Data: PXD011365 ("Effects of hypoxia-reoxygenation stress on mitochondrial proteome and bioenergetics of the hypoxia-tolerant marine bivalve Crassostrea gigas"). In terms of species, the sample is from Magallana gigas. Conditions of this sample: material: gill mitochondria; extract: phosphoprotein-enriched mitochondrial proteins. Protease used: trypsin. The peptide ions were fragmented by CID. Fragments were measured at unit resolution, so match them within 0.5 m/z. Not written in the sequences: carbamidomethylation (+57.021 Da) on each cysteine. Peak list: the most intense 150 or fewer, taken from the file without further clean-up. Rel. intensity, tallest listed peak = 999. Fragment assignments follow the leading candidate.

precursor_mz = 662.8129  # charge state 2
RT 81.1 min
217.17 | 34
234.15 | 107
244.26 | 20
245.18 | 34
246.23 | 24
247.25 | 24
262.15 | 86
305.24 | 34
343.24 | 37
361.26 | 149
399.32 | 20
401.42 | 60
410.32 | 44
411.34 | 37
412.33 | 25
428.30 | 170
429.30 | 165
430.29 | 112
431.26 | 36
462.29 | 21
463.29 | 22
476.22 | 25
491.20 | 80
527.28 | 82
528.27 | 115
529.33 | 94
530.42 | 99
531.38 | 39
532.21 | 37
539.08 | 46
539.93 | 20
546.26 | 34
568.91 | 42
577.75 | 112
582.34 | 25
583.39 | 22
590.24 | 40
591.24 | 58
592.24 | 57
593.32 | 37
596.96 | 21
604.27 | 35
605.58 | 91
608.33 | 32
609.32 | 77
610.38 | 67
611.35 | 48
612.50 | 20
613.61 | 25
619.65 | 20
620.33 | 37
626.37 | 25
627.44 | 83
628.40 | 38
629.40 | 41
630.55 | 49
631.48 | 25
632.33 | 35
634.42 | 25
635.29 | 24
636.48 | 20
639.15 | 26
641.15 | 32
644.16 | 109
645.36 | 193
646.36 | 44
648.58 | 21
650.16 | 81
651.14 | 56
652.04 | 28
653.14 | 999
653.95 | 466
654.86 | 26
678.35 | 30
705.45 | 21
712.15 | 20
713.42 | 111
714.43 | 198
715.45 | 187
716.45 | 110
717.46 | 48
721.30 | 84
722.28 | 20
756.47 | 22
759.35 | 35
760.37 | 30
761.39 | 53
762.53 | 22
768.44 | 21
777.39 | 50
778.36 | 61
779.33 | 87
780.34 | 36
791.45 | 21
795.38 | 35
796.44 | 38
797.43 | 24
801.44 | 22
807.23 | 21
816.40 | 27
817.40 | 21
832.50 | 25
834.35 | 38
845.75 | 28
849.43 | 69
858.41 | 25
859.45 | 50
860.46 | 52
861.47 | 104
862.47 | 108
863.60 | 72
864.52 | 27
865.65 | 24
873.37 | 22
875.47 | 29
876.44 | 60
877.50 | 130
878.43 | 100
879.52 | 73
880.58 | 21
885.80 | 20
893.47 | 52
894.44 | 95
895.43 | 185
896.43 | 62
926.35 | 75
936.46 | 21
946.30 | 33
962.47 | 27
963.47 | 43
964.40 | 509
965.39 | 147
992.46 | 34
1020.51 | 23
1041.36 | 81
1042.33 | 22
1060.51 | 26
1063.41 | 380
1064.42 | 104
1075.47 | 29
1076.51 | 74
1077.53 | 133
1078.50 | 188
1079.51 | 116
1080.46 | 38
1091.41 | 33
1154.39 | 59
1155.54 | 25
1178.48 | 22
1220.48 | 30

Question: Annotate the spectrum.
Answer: 964.40: y(8); 1063.41: y(9); 361.26: b(3); 965.39: y(8) iso1; 234.15: y(2) or a(2); 1064.42: y(9) iso1; 262.15: b(2); 721.30: y(6); 491.20: y(4); 849.43: y(7); 834.35: b(7); 620.33: y(5); 343.24: b(3)-H2O; 604.27: b(5); 305.24: y(3); 1091.41: b(9); 816.40: b(7)-H2O; 476.22: b(4); 1020.51: b(8); 1178.48: b(10); 705.45: b(6); 722.28: y(6) iso1

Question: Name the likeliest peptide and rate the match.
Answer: NFVDQTEWASK
Match confidence: 99%
Lower-ranked matches: n/a

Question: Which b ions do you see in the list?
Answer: b2, b3, b4, b5, b6, b7, b8, b9 and b10.

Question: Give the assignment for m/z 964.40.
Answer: m/z 964.40 is y(8): the last 8 residues (DQTEWASK), charge 1+.

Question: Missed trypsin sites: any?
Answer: No.

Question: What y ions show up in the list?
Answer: y3, y4, y5, y6, y7, y8 and y9.